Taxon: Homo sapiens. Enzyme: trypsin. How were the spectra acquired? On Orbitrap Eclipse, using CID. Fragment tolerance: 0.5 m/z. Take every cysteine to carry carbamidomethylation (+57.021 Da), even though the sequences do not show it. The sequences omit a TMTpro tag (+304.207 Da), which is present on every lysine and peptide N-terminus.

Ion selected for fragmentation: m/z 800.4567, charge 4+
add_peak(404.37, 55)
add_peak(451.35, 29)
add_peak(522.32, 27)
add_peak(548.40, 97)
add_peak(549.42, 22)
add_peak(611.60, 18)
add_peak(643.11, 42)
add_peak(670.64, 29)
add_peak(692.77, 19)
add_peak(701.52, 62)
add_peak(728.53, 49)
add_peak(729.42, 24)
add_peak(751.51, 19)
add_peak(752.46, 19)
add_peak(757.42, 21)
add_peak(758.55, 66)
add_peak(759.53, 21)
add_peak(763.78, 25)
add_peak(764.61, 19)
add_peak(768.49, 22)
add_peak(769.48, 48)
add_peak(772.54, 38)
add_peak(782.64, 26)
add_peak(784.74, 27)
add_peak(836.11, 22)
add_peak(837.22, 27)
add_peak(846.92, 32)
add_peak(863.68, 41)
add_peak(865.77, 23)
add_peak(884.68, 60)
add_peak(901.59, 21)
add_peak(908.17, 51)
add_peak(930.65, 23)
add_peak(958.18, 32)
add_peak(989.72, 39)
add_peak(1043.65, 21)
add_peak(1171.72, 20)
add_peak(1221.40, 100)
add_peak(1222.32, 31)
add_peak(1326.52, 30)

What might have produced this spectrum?
LIDGQVIQLEDGSAAYVQHVPIPK (99%)

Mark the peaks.
b20^2+ 1221.40, y2 548.40, y4 758.55, b15^2+ 908.17, y10^2+ 728.53, b14-H2O^2+ 863.68, b16^2+ 989.72, y15^2+ 958.18, b22^2+ 1326.52, y1 451.35, b13^2+ 837.22, b7^2+ 522.32, b12-H2O^2+ or y19-NH3^3+ 784.74, b6 930.65, y2 isotope 549.42, y13^2+ 836.11, y4 isotope 759.53, y18^3+ 757.42, b7 1043.65, b8 or b19^2+ 1171.72, y8^2+ 611.60

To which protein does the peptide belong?
Zinc finger protein 143 (ZNF143, P52747), residues 72 to 95.